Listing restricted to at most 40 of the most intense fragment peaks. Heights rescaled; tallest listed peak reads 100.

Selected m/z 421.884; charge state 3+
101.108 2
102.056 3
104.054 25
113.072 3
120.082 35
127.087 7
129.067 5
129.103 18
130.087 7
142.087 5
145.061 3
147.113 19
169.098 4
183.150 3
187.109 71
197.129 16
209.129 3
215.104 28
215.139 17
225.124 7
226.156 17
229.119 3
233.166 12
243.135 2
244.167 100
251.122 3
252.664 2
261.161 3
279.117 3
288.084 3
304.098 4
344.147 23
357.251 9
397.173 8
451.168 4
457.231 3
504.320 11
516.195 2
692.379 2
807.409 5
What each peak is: 147.113 = y1 +K, 244.167 = y2 +P, 357.251 = y3 +I, 504.320 = y4 +F, 252.664 = y4^2, 692.379 = y6 +GM, 807.409 = y7 +N[Deamidated], 215.104 = b2 +DV, 344.147 = b3 +E, 457.231 = b4 +I, 129.103 = y1-H2O, 130.087 = y1-NH3, 226.156 = y2-H2O, 187.109 = a2, 215.139 = internal EI-CO, 225.124 = internal EI-H2O, 229.119 = internal VE, 233.166 = internal FI-CO, 243.135 = internal EI, 251.122 = internal MF-CO, 261.161 = internal FI, 279.117 = internal MF, 304.098 = internal N[Deamidated]GM, 451.168 = internal N[Deamidated]GMF, 101.108 = imm K, 102.056 = imm E, 104.054 = imm M, 120.082 = imm F
Proposed peptides:
#1 DVEIN[Deamidated]GMFIPK, secure, 99%
Modified residues: deamidation on N5; Chemical formula: C57H90N12O18S; Calculated monoisotopic mass: 1262.6217 Da; Matched intensity: 88%; Bond coverage: 8 of 10; Neutral mass: 1262.630 Da

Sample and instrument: The sample was obtained from Homo sapiens. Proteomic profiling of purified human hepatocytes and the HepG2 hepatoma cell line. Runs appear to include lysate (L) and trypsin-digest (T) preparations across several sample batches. Conditions of this sample: method: Q Exactive, LC-MS/MS. The digestion used trypsin. Fragmentation technique: HCD.